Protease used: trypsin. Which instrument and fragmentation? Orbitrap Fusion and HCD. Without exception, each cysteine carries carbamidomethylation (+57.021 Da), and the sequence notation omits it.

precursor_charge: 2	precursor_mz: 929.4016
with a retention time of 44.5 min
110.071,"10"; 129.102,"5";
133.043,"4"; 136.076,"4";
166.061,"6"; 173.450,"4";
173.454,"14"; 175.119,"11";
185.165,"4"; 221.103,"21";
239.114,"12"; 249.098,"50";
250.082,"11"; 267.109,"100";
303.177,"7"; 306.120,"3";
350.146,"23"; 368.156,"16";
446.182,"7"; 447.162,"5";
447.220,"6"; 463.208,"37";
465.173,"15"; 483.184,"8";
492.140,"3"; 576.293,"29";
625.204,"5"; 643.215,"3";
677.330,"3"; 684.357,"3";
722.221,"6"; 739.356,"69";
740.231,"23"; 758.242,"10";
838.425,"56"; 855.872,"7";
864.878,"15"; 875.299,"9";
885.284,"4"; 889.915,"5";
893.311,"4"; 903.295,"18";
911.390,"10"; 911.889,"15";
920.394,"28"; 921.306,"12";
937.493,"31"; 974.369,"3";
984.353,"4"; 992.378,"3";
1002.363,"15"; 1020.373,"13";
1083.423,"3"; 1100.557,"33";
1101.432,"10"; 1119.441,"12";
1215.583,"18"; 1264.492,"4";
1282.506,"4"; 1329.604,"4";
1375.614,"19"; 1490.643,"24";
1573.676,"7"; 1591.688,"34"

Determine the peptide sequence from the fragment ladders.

Precursor: m/z 929.4016; charge: 2+; neutral mass: 1856.789 Da.

y-ion series, C-terminus onward, starting at 19.018 (water plus a proton):
y1 175.119: +156.101 = R
y2 303.177: +128.058 = Q
y3 463.208: +160.031 = C(+57.02)
y4 576.293: +113.085 = L/I
y5 739.356: +163.063 = Y
y6 838.425: +99.069 = V
y7 937.493: +99.068 = V
y8 1100.557: +163.064 = Y
y9 1215.583: +115.026 = D
y10 1375.614: +160.031 = C(+57.02)
y11 1490.643: +115.029 = D
y12 1591.688: +101.045 = T
From the last y ion to the intact peptide (MH+): 266.11 = possibly E + H

The b ladder begins at 1.007 (a proton) and is read from the N-terminus:
b2 267.109: +266.102 = possibly E + H
b3 368.156: +101.047 = T
b4 483.184: +115.028 = D
b5 643.215: +160.031 = C(+57.02)
b6 758.242: +115.027 = D
b7 921.306: +163.064 = Y
b8 1020.373: +99.067 = V
b9 1119.441: +99.068 = V
b10 1282.506: +163.065 = Y

These steps get as far as <266.102>TDCDYVVYLCQR, leaving the gaps open. Each L may be isoleucine.

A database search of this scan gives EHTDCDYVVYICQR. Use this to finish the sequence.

Gap 266.102 -> EH (266.102)
The whole peptide comes to 1856.782 Da, against 1856.789 measured.

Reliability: 99%
Peaks accounted for:
b2: 267.109
y5: 739.356
y6: 838.425
b2-H2O: 249.098
y3: 463.208
y12: 1591.688
y8: 1100.557
y7: 937.493
y4: 576.293
p-H2O++: 920.394
y11: 1490.643
b6-H2O: 740.231
b3-H2O: 350.146
y10: 1375.614
y9: 1215.583
b7-H2O: 903.295
b3: 368.156
y13++: 864.878
b8-H2O: 1002.363
b4-H2O: 465.173
b8: 1020.373
b9: 1119.441
b7: 921.306
a2: 239.114
y1: 175.119
b9-H2O: 1101.432
imm. H: 110.071
b6: 758.242
b4: 483.184
y13-H2O++: 855.872
y3-NH3: 446.182
y12-H2O: 1573.676
y2: 303.177
b5-H2O: 625.204
b10: 1282.506
imm. C(cam): 133.043
a7: 893.311
b10-H2O: 1264.492
imm. Y: 136.076
b5: 643.215
a8: 992.378
int. TDCD: 492.140